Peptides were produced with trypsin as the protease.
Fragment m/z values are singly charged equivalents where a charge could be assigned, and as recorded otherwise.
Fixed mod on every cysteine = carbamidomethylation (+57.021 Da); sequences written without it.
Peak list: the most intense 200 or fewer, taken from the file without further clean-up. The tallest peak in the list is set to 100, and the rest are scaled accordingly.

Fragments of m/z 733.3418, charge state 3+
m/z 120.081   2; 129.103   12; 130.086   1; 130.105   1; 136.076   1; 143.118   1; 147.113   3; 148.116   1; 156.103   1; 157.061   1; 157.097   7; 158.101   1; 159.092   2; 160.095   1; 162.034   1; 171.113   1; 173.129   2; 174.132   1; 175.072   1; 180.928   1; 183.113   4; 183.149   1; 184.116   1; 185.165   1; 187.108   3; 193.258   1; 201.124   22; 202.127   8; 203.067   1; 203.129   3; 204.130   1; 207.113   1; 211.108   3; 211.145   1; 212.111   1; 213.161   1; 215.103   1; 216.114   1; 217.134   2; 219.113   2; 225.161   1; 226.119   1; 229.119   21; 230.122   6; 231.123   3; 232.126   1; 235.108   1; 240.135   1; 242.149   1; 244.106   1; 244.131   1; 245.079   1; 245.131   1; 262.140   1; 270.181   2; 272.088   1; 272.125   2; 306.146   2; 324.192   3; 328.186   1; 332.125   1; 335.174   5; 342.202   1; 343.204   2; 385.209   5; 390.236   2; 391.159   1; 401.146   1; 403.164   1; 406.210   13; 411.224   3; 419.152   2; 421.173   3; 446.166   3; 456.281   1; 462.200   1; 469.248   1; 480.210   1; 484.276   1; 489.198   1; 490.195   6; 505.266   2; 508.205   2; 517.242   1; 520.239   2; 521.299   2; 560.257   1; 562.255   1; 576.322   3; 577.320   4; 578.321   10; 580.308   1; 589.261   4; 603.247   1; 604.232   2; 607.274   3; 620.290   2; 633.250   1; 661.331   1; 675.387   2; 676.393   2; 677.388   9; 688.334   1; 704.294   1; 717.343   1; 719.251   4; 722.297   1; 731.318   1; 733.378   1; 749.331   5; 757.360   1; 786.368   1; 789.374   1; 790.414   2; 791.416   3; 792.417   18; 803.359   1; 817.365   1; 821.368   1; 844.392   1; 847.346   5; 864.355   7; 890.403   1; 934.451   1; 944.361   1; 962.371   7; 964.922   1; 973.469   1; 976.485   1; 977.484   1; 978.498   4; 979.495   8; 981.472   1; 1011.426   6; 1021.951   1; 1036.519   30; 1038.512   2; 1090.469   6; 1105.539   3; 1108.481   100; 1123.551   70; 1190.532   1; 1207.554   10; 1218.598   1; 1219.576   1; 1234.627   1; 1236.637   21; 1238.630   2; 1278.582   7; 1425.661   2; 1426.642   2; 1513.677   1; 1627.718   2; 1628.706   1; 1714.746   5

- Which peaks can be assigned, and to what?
  120.081 (imm. F), 129.103 (a2), 130.086 (y1-NH3), 130.105 (a2 isotope), 147.113 (y1), 148.116 (y1 isotope), 157.097 (b2), 158.101 (b2 isotope), 187.108 (y3-NH3++), 244.131 (y2-H2O), 262.140 (y2), 270.181 (b3), 306.146 (internal-SFA), 328.186 (internal-VLD), 385.209 (b4), 390.236 (y3), 421.173 (internal-N[Deamidated]SFA), 456.281 (a5), 484.276 (b5), 489.198 (internal-PFDE), 505.266 (y4), 620.290 (y5), 719.251 (internal-PFDEDD), 731.318 (y6-H2O), 749.331 (y6), 864.355 (y7), 964.922 (y17++), 973.469 (b10-H2O), 1011.426 (y8), 1090.469 (y9-H2O), 1108.481 (y9), 1190.532 (y10-NH3), 1207.554 (y10), 1278.582 (y11), 1425.661 (y12), 1627.718 (y14), 1714.746 (y15)

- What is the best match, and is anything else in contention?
    GVLDVSN[Deamidated]SFAVPFDEDDKDK | 0.95

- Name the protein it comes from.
  26S proteasome non-ATPase regulatory subunit 7 (LOC118273461, A0A9R0EN75, Spodoptera frugiperda), residues 49 to 68; number of other genes with the same peptide: 2.